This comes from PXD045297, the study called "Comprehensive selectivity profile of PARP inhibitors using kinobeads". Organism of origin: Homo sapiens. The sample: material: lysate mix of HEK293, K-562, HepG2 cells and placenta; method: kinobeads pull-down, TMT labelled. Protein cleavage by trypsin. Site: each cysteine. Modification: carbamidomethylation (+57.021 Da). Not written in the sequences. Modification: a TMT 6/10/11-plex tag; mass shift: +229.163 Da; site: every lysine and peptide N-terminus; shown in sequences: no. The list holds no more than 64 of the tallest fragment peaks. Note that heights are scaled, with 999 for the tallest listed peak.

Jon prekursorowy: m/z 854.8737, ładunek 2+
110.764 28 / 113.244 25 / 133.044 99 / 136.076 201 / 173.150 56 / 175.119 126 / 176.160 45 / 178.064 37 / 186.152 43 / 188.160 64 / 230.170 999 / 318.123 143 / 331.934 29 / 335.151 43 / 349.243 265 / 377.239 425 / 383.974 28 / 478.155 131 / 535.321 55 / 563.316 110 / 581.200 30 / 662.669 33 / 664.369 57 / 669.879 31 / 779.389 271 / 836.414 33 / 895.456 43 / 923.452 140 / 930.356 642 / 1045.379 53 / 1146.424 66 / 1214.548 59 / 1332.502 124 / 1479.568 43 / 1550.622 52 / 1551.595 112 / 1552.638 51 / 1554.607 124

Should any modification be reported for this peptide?
The answer is no.

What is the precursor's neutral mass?
(m/z − 1.00728) × 2 = 1707.733 Da.

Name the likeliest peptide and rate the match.
FWTDGSYQCCR, confident, 99%

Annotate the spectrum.
cleaved tag: 230.17
y7: 930.36
b1: 377.24
b4: 779.39
a1: 349.24
Imm-Y: 136.08
y2-NH3: 318.12
b6: 923.45
y3-NH3: 478.16
y1: 175.12
y10: 1332.50
b2: 563.32
Imm-C(cam): 133.04
y9: 1146.42
b8: 1214.55
b3: 664.37
a2: 535.32
y8: 1045.38
a6: 895.46
y2: 335.15
b5: 836.41

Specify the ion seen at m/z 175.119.
Identity of m/z 175.119: y1 - the last residue (R), charge 1+.

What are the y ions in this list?
y1, y2, y7, y8, y9 and y10.